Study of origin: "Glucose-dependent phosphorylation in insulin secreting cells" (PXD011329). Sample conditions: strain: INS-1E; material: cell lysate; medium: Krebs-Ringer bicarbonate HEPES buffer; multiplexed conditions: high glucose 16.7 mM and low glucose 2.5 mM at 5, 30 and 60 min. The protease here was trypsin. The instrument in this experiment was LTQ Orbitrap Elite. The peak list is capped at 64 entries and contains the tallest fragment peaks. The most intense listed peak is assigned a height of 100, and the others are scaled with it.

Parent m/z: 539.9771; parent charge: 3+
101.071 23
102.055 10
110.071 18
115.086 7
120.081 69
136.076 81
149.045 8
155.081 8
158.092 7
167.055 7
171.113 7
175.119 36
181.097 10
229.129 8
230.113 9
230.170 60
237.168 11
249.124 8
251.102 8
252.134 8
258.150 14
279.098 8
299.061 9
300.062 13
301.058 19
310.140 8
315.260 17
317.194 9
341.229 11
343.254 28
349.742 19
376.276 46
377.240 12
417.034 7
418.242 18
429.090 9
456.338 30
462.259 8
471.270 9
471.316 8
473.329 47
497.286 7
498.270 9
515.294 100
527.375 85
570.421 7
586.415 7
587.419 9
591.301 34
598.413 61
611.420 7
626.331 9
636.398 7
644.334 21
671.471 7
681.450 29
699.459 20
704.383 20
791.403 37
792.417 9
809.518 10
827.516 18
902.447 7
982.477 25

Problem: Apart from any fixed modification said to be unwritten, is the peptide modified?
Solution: Yep: a TMT 6/10/11-plex tag on the N-terminus.

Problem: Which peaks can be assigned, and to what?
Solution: 515.294 (y5+), 527.375 (b3+), 120.081 (Imm-F), 598.413 (b4+), 230.170 (cleaved tag), 791.403 (y7+), 175.119 (y1+), 456.338 (b2+), 681.450 (b5-H2O+), 343.254 (b1+), 101.071 (Imm-Q), 644.334 (y6+), 699.459 (b5+), 418.242 (y4+), 827.516 (b6+), 315.260 (a1+), 258.150 (y5++), 102.055 (Imm-E), 626.331 (y6-H2O+), 230.113 (internal-TQ), 317.194 (y3+), 498.270 (y5-NH3+), 229.129 (y2-NH3+), 497.286 (y5-H2O+), 158.092 (y1-NH3+), 570.421 (a4+)

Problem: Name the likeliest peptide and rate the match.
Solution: {"(tmt)-ILAATQFEPTAAR": 0.99}

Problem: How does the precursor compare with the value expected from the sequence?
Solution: With a calculated m/z of 539.9769, the error comes to +0.4 ppm.

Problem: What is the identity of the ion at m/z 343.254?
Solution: m/z 343.254 is labelled b1+, which refers to the first residue (I), charge 1+.